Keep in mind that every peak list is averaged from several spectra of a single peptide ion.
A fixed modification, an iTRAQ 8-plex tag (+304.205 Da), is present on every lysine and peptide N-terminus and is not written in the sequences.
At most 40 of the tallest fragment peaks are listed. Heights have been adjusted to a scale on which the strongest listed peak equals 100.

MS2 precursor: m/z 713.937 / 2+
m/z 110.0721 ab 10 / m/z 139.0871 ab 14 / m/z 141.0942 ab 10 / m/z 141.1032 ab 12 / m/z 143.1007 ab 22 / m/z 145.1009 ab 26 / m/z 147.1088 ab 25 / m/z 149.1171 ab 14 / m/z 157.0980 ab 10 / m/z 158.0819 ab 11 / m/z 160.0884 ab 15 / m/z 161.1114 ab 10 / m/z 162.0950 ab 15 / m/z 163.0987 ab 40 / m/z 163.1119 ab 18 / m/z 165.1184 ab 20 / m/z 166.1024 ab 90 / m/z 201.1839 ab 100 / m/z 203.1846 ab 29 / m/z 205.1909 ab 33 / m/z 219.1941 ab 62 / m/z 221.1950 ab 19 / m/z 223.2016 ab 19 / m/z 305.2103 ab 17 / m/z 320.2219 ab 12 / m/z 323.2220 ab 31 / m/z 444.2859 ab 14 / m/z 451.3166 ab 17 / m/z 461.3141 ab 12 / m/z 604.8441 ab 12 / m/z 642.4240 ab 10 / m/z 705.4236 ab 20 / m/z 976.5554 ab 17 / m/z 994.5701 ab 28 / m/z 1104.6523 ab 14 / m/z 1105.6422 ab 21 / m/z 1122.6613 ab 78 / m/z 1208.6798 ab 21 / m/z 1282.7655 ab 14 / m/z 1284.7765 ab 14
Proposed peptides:
* RVVMGEK | 0.90
Modifications: only the fixed ones; Elemental formula: C48[13C]14H111N17[15N]2O16S; Theoretical neutral mass: 1425.8587 Da; Cleavages seen: 2 of 6; From protein: Uridylate kinase (pyrH, P0A7E9); Residues: 228-234; Taxon: Escherichia coli; Order taken from the database: V2-E6
Marked peaks:
451.3166: y1
461.3141: b1
976.5554: b6
642.4240: b3-NH3
705.4236: precursor-NH3++
305.2103: tag ion

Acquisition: Species sampled: Escherichia coli. Acquired with HCD fragmentation.